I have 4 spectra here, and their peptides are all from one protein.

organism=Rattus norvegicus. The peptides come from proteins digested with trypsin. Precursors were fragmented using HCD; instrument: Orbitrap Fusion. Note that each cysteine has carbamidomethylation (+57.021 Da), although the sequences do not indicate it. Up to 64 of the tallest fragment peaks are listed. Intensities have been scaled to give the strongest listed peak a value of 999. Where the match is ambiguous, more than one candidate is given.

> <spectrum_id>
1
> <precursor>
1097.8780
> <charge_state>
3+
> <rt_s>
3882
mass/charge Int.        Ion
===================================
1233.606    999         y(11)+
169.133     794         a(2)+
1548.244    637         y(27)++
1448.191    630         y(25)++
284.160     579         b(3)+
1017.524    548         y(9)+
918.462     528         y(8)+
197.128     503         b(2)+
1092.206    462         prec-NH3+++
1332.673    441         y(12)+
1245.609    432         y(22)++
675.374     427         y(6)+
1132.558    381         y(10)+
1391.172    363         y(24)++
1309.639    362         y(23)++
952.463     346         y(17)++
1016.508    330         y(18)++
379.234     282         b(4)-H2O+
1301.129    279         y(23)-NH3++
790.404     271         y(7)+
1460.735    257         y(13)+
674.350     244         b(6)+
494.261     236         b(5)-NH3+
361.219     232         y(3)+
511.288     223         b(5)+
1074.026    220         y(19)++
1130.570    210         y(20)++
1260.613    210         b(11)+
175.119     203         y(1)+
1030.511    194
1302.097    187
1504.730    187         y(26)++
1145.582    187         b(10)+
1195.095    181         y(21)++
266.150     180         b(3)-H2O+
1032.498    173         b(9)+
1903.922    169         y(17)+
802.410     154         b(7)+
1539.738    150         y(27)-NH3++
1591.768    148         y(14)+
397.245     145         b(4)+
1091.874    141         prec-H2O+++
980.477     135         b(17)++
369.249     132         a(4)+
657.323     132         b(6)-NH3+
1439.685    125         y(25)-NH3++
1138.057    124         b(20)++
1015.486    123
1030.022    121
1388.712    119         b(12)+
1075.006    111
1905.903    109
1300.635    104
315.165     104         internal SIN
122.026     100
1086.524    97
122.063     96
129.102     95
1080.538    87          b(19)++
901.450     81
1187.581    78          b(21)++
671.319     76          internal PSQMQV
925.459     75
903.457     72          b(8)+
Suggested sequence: PVSINYQTEIDKPSQMQVTDVQDNSISVR (0.99)

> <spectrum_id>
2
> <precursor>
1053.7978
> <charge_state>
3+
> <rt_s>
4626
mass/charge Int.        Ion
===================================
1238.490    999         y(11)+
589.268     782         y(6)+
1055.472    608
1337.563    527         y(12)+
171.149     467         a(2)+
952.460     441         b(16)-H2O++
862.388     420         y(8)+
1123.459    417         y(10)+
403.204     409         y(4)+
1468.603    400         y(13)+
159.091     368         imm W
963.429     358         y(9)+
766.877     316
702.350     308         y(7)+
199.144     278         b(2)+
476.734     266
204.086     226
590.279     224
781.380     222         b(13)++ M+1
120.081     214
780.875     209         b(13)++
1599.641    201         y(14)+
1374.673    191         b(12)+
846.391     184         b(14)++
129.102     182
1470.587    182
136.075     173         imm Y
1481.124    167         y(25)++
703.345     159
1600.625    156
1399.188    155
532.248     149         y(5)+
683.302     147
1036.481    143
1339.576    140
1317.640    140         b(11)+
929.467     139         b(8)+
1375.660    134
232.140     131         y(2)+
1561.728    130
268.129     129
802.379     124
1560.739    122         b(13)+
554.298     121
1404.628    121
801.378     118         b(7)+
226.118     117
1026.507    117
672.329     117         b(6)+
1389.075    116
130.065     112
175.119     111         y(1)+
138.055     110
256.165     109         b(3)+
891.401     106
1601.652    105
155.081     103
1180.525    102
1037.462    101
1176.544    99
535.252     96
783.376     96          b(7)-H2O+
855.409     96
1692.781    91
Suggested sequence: VVGETWEKPYQGWMMVDCTCLGEGNGR (0.99)

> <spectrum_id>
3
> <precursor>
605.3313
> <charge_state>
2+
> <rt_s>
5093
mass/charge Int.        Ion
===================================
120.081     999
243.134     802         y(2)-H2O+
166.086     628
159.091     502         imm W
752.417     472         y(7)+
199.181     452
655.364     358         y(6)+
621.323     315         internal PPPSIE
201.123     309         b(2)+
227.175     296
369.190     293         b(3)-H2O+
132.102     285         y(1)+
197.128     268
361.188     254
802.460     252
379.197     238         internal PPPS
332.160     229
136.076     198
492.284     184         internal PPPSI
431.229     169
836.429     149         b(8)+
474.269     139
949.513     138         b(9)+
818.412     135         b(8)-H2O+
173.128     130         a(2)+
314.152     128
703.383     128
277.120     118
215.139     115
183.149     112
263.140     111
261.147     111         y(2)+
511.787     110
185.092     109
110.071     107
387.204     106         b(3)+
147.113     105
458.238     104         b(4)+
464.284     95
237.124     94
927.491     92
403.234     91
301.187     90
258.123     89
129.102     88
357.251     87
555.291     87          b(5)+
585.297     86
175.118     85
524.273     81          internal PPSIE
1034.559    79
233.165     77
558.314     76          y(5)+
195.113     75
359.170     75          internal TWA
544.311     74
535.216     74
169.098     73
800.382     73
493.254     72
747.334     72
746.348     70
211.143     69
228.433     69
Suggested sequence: VTWAPPPSIEL (0.99)

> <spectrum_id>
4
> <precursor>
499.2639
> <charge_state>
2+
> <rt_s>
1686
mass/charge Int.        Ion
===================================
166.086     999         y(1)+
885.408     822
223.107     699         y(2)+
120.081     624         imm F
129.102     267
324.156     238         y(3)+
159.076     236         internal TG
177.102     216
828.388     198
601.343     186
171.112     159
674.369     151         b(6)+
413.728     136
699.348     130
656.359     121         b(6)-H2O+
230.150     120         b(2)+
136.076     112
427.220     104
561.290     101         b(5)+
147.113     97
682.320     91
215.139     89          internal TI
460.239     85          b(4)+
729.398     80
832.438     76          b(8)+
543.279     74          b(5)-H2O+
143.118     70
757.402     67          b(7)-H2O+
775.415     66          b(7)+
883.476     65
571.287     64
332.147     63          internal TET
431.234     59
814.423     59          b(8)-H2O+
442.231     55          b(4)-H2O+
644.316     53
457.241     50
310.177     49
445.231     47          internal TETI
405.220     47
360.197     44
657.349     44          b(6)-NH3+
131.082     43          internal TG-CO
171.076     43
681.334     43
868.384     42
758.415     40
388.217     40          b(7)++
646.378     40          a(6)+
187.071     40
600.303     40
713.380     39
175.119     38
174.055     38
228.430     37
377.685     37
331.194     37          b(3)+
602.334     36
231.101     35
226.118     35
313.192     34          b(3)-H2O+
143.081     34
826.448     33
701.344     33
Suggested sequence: TKTETITGF (0.99)

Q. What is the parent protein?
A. Fibronectin (Fn1, P04937).